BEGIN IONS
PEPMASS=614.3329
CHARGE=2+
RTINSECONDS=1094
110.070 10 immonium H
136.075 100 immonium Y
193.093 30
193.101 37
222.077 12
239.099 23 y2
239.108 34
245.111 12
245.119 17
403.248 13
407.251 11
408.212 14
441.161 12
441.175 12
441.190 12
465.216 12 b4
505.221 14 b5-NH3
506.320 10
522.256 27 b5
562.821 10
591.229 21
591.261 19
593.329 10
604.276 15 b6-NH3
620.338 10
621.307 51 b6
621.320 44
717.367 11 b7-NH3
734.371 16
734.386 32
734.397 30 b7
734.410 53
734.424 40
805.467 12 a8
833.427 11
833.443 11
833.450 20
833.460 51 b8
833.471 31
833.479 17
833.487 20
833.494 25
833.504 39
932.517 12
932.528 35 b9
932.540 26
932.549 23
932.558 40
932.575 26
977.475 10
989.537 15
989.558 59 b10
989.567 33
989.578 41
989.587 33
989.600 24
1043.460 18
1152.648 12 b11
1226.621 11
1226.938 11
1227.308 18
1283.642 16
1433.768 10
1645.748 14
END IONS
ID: NVNHGVLVVGYG
Estimated confidence: almost certain
Other candidates: none close
Calculated monoisotopic mass: 1226.6408 Da
Error: +8.5 ppm
Intensity explained: 31%
Bond coverage: 8 of 11
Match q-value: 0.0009
Protein: Cathepsin S (CTSS, P25774)
Protein positions: 275-286
Observed mass: 1226.651 Da
Order taken from the database: N1-H4

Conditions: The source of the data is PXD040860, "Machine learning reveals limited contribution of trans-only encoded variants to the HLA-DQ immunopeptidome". The sample originates from Homo sapiens. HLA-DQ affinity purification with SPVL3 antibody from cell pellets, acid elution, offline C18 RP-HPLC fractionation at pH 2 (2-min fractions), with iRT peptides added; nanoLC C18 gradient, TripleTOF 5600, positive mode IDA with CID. Digestion enzyme: none used. For these measurements the instrument was TripleTOF 5600.